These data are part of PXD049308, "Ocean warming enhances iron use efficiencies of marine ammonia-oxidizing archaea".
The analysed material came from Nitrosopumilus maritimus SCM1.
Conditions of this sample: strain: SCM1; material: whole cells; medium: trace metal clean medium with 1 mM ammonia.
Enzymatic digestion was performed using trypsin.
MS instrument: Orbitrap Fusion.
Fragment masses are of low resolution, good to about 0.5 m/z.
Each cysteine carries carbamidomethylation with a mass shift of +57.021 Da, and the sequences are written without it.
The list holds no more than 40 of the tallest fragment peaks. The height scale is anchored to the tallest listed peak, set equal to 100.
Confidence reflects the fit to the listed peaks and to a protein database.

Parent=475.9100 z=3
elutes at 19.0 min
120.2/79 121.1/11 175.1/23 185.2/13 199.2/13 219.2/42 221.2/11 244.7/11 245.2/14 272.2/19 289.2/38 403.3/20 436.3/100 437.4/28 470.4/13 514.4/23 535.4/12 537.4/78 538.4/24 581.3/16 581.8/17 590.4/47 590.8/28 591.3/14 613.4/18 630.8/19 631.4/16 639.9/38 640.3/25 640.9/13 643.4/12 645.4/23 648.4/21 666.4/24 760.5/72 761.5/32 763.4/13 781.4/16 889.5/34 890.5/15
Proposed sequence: FVRIEDETFNR [secure]
Formula: C63H96N18O20
Monoisotopic mass: 1424.7048 Da
Mass error: +2.3 ppm
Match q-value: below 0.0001
Fragment matches: immonium F at 120.2; y1 at 175.1; a2 at 219.2; y2-17 at 272.2; y2 at 289.2; b3 at 403.3; y3 at 436.3; y3 isotope at 437.4; precursor-18^3+ at 470.4; y4 at 537.4; y4 isotope at 538.4; y9-18^2+ at 581.3; y9^2+ at 590.4; y10^2+ at 639.9; b5 at 645.4; y5-18 at 648.4; y5 at 666.4; b6 at 760.5; b6 isotope at 761.5; y6-18 at 763.4; y6 at 781.4; b7 at 889.5; b7 isotope at 890.5